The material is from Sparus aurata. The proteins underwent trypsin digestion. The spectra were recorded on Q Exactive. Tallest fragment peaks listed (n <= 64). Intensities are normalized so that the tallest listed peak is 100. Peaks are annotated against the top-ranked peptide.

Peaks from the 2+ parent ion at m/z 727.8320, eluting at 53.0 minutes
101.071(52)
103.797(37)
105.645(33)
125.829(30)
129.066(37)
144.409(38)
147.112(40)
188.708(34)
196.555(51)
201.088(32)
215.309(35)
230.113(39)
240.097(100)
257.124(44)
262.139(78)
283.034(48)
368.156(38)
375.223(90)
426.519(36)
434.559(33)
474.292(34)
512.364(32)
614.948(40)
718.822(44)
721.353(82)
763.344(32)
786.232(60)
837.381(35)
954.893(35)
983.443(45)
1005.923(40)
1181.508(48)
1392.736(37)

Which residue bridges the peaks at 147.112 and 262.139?
The gap is 115.027, which matches aspartate (D), residue mass 115.027.

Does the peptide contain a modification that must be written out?
Yes. Reportable: carbamidomethylation on C8.

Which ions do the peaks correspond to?
a1 = 101.07, y1 = 147.11, b2-NH3 = 240.10, b2 = 257.12, y2 = 262.14, b3-NH3 = 368.16, y3 = 375.22, y4 = 474.29, precursor-H2O^2 = 718.82, y6 = 721.35, y8 = 983.44, y10-NH3 = 1181.51

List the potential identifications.
QQQSFDSC(+57.02)VLDK (confidence 0.99)

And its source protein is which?
NADH dehydrogenase [ubiquinone] 1 alpha subcomplex subunit 8 (NDUFA8, A0A671XTE8), residues 103 to 114.

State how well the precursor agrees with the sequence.
Calculation gives m/z 727.8326, hence an error of -0.9 ppm.

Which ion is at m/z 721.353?
The ion y6 accounts for m/z 721.353: the last 6 residues (SCVLDK), charge 1+.